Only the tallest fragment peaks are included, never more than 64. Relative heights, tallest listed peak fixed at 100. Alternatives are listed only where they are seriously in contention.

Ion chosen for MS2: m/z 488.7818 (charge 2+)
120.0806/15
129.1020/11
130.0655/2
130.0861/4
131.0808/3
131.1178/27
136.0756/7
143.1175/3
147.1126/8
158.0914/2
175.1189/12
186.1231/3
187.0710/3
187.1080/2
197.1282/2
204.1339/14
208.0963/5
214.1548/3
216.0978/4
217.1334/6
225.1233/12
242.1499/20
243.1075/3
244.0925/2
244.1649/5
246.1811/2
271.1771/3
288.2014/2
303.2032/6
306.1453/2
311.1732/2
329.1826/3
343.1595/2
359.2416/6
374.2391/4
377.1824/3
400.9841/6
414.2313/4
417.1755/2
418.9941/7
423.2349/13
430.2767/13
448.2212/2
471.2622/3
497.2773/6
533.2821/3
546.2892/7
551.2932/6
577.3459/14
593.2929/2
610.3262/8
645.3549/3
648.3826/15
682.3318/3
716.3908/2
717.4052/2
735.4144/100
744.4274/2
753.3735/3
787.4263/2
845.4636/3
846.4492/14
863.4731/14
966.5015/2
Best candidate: IQSAFAALR
Est. probability: 99%
Other contenders: none found
Modified residues: none
Molecular formula: C44H73N13O12
Mass error: -1.1 ppm
Intensity explained: 59%
Bonds covered: 8 of 8
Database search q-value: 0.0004
Protein match: Vitellogenin domain-containing protein (pum2, A0A8C4GTF6)
Species: Dicentrarchus labrax
Observed mass: 975.549 Da
Annotation: 120.0806 = imm(F); 158.0914 = y1-17; 175.1189 = y1; 214.1548 = a2; 216.0978 = int QS; 225.1233 = b2-17; 242.1499 = b2; 271.1771 = y2-17; 288.2014 = y2; 306.1453 = int SAF; 311.1732 = b3-18; 329.1826 = b3; 359.2416 = y3; 377.1824 = int SAFA; 423.2349 = y8-18^2+; 430.2767 = y4; 577.3459 = y5; 648.3826 = y6; 717.4052 = y7-18; 735.4144 = y7; 845.4636 = y8-18; 846.4492 = y8-17; 863.4731 = y8

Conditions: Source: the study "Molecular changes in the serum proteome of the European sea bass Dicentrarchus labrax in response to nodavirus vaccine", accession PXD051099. The sample was taken from Dicentrarchus labrax. The study characterises the serum proteome of European sea bass by shotgun proteomics and compares serum from fish vaccinated against red-spotted grouper nervous necrosis nodavirus (RGNNV) with serum from unvaccinated fish. Conditions of this sample: material: blood serum. The digesting enzyme was trypsin. Mass spectrometer used: Orbitrap Exploris 480.